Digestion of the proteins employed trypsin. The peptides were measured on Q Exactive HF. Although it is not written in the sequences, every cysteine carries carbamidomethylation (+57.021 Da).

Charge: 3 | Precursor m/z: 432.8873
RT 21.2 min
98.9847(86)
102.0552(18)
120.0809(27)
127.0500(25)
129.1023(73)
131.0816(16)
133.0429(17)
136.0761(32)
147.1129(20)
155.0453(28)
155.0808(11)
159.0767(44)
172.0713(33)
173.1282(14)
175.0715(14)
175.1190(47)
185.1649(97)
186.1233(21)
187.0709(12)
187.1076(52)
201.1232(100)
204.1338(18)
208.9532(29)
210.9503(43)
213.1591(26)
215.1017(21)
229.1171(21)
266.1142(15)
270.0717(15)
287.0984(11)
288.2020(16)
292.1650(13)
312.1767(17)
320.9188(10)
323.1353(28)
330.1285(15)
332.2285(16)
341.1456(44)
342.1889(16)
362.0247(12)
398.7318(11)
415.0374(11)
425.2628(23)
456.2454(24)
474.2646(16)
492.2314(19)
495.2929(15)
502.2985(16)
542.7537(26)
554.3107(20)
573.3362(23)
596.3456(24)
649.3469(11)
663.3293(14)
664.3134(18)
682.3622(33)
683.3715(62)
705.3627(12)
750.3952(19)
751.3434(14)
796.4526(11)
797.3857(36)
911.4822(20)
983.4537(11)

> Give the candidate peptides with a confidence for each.
LVTGEDGAELHR
Confidence in the match: strong

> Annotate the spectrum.
185.16 a2, 175.12 y1, 797.39 y7, 682.36 y6, 542.75 y10^2, 213.16 b2, 425.26 y3, 554.31 y4, 492.23 y9^2, 102.06 Imm-E, 312.18 y2, 983.45 y9

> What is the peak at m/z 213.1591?
You are looking at b2 at m/z 213.1591, which corresponds to the first 2 residues (LV), charge 1+.